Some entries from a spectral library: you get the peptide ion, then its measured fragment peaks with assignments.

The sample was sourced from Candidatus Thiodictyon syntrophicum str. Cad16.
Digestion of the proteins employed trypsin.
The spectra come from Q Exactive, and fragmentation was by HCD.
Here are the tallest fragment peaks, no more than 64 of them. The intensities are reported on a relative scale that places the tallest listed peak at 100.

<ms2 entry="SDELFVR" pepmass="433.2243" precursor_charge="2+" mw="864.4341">
<m_z>120.081 123.117 126.128 131.082 136.075 142.097 143.094 143.118 145.049 146.198 149.023 153.489 157.061 158.093 169.313 175.071 175.119 184.133 185.056 189.076 197.128 202.107 203.066 215.139 219.149 233.165 243.134 243.146 245.076 246.133 247.144 257.160 261.161 262.071 265.159 274.188 284.184 292.130 317.880 318.198 332.108 346.150 351.218 384.736 399.187 401.283 402.213 404.228 421.255 489.277 518.496 522.484 534.339 543.146 604.304 609.683 632.116 636.046 645.372 663.382 685.388 693.411 778.409 868.931</m_z>
<i>44.29 9.90 2.78 9.55 6.62 3.31 9.59 29.98 7.29 3.23 5.11 2.81 63.67 7.05 2.84 44.43 51.51 6.60 4.29 3.65 4.82 45.26 71.39 4.53 9.52 32.25 3.98 7.09 7.90 8.30 5.65 9.20 5.79 3.83 4.54 31.54 13.59 4.83 7.09 3.98 33.69 4.69 4.20 7.33 6.13 4.33 4.68 7.63 96.44 22.78 4.85 4.51 84.13 5.09 38.92 4.79 5.59 4.67 9.85 100.00 7.98 36.21 8.34 5.33</i>
<assignment>"imm(F)" "" "" "" "" "" "" "" "" "" "" "" "" "y1-NH3" "" "a2" "y1" "" "b2-H2O" "" "" "" "b2" "internal EL-CO" "internal FV-CO" "internal LF-CO" "internal EL" "" "internal DE" "" "internal FV" "y2-NH3" "internal LF" "" "" "y2" "" "" "" "" "b3" "" "" "" "" "" "" "y3-NH3" "y3" "" "" "" "y4" "" "" "" "" "" "y5-H2O" "y5" "" "" "y6" ""</assignment>
</ms2>
Confidence: firm

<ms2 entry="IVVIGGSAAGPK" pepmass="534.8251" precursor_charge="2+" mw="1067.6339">
<m_z>125.145 129.102 129.191 130.086 131.638 133.061 136.075 147.112 148.766 155.082 164.320 171.112 171.149 173.128 175.118 185.165 189.105 198.033 199.143 201.123 213.159 222.094 223.142 228.603 239.095 242.149 244.165 247.410 261.156 267.116 267.206 278.099 292.651 295.110 298.665 301.186 312.228 315.691 332.194 334.175 344.156 362.202 366.147 372.224 380.608 383.167 473.234 490.259 586.105 587.315 603.346 612.358 644.336 702.414 757.419 764.428 773.452 829.587 856.488 936.517 1106.824</m_z>
<i>1.20 2.58 1.28 1.24 1.16 1.51 15.31 3.26 1.28 1.43 1.47 2.37 2.40 3.98 2.35 75.05 3.55 1.93 1.85 2.34 78.61 11.62 1.66 1.68 3.85 3.33 8.09 1.73 2.11 37.89 2.92 8.64 1.71 12.71 1.64 19.08 24.50 1.88 2.32 2.14 2.36 9.08 12.19 9.95 2.63 2.24 2.88 3.44 2.44 12.65 8.40 2.23 100.00 8.51 49.95 7.82 25.68 2.42 49.34 7.91 2.62</i>
<assignment>"" "y1-H2O" "" "y1-NH3" "" "" "" "y1" "" "internal GP" "" "internal IG" "internal VV-CO" "" "" "a2" "" "" "internal VV" "" "b2" "" "" "" "" "" "y2" "" "" "" "" "" "" "" "" "y3" "b3" "" "" "" "" "" "" "y4" "" "" "" "" "" "y7" "" "" "y8" "" "y9" "" "" "" "y10" "" ""</assignment>
</ms2>
Confidence: firm

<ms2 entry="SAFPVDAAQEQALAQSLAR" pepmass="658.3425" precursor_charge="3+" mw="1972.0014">
<m_z>120.081 131.082 159.077 169.134 175.119 185.129 185.165 197.129 200.103 201.123 213.087 213.160 240.098 241.083 246.156 258.108 261.124 286.140 306.145 311.135 312.156 329.183 355.162 359.241 383.193 386.168 426.237 429.699 446.272 454.229 471.258 518.288 529.252 557.306 574.332 580.214 582.289 628.346 645.369 664.140 688.329 711.335 714.091 729.356 758.453 817.427 829.489 839.393 852.029 887.424 910.428 918.430 957.550 1086.595 1176.493 1214.658 1235.822 1257.410 1285.686 1471.741 1776.612 1913.735 1937.411 2028.796</m_z>
<i>96.24 14.69 12.57 24.04 16.30 3.09 13.39 4.22 5.54 4.16 3.64 12.16 12.95 3.33 14.18 12.01 11.55 3.23 14.79 4.68 41.38 3.35 3.47 4.20 16.59 4.62 3.59 3.42 35.82 18.33 4.69 3.09 3.92 9.93 47.78 4.95 11.54 3.57 100.00 2.94 4.07 5.32 2.95 12.06 73.00 3.18 44.53 5.61 3.00 3.11 11.35 3.21 15.98 11.22 3.56 5.91 3.37 3.29 4.15 4.64 3.71 3.17 3.85 3.38</i>
<assignment>"imm(F)" "a2" "b2" "internal PV-CO" "y1" "internal AL" "" "internal PV" "internal AQ" "internal SL" "" "" "internal QE-H2O" "" "y2" "internal QE" "" "internal VDA" "b3" "" "internal PVD" "internal QSL" "" "y3" "internal PVDA" "internal QEQ" "" "" "y4" "internal PVDAA" "" "" "" "y5-NH3" "y5" "" "internal PVDAAQ" "y6-NH3" "y6" "" "b7" "" "" "" "y7" "" "y8" "" "" "b9" "" "" "y9" "y10" "" "y11" "" "" "y12" "y14" "" "" "" ""</assignment>
</ms2>
Confidence: firm

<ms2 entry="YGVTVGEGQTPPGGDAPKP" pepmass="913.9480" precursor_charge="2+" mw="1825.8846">
<m_z>126.950 127.393 129.102 136.075 138.851 146.195 152.712 201.123 203.055 221.092 226.154 244.166 320.160 327.129 339.202 341.218 364.339 374.206 403.196 421.207 424.180 492.281 495.221 498.140 502.266 660.338 663.331 705.868 720.366 738.377 786.333 821.399 835.429 846.586 936.475 967.399 1071.522 1121.560 1224.527 1307.621 1754.377</m_z>
<i>2.49 2.80 6.93 5.16 2.78 3.35 3.53 5.17 3.29 6.80 32.81 4.86 8.94 6.64 4.50 8.26 3.95 4.85 33.91 16.63 9.41 5.61 4.84 4.35 6.74 4.95 6.08 5.44 16.82 10.28 6.05 16.65 100.00 4.77 25.83 6.34 5.87 23.49 5.66 48.22 6.45</i>
<assignment>"" "" "" "imm(Y)" "" "" "" "internal VT" "" "b2" "y2-H2O" "y2" "b3" "internal PGGD" "" "y3" "" "" "b4-H2O" "b4" "internal PPGGD" "" "internal PPGGDA" "" "b5-H2O" "" "" "" "y8-H2O" "y8" "" "" "y9" "" "y10" "" "" "y12" "" "y14" ""</assignment>
</ms2>
Confidence: firm